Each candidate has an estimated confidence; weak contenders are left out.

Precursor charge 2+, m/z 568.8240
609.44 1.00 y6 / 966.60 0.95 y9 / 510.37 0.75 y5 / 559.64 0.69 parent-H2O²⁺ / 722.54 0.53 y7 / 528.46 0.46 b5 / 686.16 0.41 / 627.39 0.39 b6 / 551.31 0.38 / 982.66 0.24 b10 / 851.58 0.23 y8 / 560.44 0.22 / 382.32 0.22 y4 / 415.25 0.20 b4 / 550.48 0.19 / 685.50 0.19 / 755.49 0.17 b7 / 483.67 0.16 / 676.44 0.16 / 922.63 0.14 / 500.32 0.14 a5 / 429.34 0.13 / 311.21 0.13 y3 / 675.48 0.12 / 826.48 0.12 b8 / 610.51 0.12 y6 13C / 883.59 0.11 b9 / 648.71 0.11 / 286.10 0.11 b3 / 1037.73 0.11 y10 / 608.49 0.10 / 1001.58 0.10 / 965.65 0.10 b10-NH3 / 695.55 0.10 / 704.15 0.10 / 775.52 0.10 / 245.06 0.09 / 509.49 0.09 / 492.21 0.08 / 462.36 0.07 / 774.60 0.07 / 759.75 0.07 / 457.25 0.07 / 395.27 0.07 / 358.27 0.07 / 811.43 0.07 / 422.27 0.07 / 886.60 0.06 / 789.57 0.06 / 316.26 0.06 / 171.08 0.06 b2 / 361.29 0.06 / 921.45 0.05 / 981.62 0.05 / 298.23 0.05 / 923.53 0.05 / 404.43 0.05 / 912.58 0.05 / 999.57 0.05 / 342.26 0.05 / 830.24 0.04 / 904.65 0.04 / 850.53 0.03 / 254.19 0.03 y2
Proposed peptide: VADELVQAGVK(+8), probability 99%
Mods: a heavy SILAC label on K11
Chemical formula: C43[13C]6H85N11[15N]2O17
Mass error: +0.5 ppm
Intensity explained: 61%
Bonds covered: 10 of 10
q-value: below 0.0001
Source protein: Redox-sensing transcriptional repressor Rex (rex, A6QIP3)
Location: 162-172
Organism: Staphylococcus aureus
Stretches of unproven order: none

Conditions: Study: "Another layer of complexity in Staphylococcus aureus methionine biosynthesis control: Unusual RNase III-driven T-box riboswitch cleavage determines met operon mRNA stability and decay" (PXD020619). The sample is from Staphylococcus aureus subsp. aureus str. Newman. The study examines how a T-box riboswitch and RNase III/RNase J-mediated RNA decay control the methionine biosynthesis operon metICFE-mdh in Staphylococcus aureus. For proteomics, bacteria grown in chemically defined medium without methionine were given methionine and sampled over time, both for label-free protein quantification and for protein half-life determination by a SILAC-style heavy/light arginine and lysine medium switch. Experimental condition: strain: Newman; material: cells; medium: chemically defined medium without methionine; treatment: methionine addition after methionine deprivation; dose: 10 mM methionine. enzyme=trypsin. The fragment scans are low resolution (about ±0.5 m/z).